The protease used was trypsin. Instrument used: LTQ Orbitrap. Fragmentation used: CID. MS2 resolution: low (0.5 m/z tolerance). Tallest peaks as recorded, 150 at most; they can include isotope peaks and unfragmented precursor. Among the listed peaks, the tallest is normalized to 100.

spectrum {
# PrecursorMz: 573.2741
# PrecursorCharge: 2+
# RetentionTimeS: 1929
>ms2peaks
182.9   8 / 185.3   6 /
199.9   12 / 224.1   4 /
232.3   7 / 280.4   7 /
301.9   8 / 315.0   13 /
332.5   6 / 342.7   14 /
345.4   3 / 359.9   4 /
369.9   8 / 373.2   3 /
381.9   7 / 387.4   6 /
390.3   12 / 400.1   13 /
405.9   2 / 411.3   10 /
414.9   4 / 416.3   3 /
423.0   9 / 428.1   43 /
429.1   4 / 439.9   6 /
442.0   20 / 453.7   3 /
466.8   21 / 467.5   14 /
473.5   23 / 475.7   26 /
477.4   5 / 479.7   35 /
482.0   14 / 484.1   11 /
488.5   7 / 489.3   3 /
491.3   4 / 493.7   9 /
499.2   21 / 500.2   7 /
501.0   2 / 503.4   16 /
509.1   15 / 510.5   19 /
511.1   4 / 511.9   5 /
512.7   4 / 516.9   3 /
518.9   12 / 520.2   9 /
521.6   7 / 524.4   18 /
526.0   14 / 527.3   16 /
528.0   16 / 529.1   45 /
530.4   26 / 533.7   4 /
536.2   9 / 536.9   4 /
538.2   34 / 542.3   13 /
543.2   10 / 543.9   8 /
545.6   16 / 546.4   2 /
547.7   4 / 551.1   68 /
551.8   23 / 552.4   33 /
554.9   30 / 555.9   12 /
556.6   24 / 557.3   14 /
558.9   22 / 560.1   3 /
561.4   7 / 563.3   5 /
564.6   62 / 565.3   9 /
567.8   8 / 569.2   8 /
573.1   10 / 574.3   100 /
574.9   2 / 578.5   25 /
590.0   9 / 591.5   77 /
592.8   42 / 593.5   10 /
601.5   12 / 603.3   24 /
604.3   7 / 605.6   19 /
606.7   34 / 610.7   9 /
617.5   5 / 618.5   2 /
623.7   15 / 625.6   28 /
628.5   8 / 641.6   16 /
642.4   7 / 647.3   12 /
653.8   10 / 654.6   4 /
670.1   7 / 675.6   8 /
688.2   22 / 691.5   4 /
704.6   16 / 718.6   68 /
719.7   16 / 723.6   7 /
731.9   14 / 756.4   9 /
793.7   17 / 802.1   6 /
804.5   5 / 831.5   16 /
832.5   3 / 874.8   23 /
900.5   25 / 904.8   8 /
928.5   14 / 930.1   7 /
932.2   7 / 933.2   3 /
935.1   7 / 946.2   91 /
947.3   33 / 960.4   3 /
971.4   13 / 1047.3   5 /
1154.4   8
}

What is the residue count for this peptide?
Number of residues: 10.

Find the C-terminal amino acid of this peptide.
Arginine [R].

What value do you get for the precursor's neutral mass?
1144.534 Da, from (m/z − 1.00728) × 2.

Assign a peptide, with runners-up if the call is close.
1. AQDLDEEGLR (confidence 0.98)

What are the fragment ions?
946.2 = y8 | 718.6 = y6 | 564.6 = p-H2O++ | 428.1 = b4 | 538.2 = y9++ | 947.3 = y8 isotope | 603.3 = y5 | 831.5 = y7 | 719.7 = y6 isotope | 400.1 = a4 | 971.4 = b9 | 315.0 = b3 | 199.9 = b2 | 182.9 = b2-NH3 | 604.3 = y5 isotope | 429.1 = b4 isotope | 832.5 = y7 isotope